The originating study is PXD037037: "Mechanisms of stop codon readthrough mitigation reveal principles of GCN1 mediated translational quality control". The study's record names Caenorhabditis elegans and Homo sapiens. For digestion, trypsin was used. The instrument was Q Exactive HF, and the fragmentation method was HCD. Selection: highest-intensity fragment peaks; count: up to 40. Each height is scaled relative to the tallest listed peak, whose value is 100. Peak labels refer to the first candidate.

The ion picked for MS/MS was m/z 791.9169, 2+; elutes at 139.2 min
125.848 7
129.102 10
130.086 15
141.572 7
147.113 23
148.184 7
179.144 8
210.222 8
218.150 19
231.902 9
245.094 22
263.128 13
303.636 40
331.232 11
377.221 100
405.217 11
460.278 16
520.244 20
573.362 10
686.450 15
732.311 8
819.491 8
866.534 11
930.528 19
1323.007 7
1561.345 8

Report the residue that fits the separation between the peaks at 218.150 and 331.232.
The interval measures 113.082 and matches leucine or isoleucine (L/I), residue mass 113.084.

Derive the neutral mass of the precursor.
By the relation M = (m/z − 1.00728) × 2, M is 1581.819 Da.

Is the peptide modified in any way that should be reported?
Yes, the peptide is modified: oxidation on M7.

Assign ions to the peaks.
147.113,y1 +K
218.150,y2 +A
331.232,y3 +L
460.278,y4 +E
573.362,y5 +L
686.450,y6 +L
930.528,y8 +PM(+15.99)
129.102,y1-H2O
130.086,y1-NH3
866.534,y8-CH4SO

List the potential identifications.
KFFDDPM(+15.99)LLELAK, 0.90

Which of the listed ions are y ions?
y1, y2, y3, y4, y5, y6 and y8.

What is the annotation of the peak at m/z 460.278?
m/z 460.278, ion y4, the last 4 residues (ELAK), charge 1+.